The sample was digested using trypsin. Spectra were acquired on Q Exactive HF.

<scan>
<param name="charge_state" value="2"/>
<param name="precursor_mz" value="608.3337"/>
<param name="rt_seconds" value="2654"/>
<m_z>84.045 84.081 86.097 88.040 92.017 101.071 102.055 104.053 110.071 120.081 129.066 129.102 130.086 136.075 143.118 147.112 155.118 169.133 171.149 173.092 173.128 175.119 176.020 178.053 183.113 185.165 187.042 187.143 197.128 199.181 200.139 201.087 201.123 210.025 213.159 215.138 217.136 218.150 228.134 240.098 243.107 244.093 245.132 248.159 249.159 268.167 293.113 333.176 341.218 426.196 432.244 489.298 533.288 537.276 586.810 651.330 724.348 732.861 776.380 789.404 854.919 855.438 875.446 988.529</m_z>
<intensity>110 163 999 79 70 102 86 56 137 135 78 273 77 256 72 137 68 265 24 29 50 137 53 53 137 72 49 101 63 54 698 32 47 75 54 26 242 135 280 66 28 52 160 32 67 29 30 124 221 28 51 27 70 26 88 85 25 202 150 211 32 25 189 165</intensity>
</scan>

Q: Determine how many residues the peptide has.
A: The peptide has 11 residues.

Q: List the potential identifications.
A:
- NLLVNETVDAK (prob. 99%)

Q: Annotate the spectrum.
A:
| m/z | ion |
|---|---|
| 84.045 | Imm-E-H2O |
| 84.081 | Imm-K-NH3 |
| 86.097 | Imm-L/I |
| 88.040 | Imm-D |
| 102.055 | Imm-E |
| 129.102 | y1-H2O |
| 130.086 | y1-NH3 |
| 147.112 | y1 |
| 185.165 | LV-CO internal |
| 200.139 | a2 |
| 201.123 | y2-NH3 |
| 213.159 | LV internal |
| 218.150 | y2 |
| 228.134 | b2 |
| 244.093 | NE internal |
| 333.176 | y3 |
| 341.218 | b3 |
| 432.244 | y4 |
| 533.288 | y5 |
| 776.380 | y7 |
| 875.446 | y8 |
| 988.529 | y9 |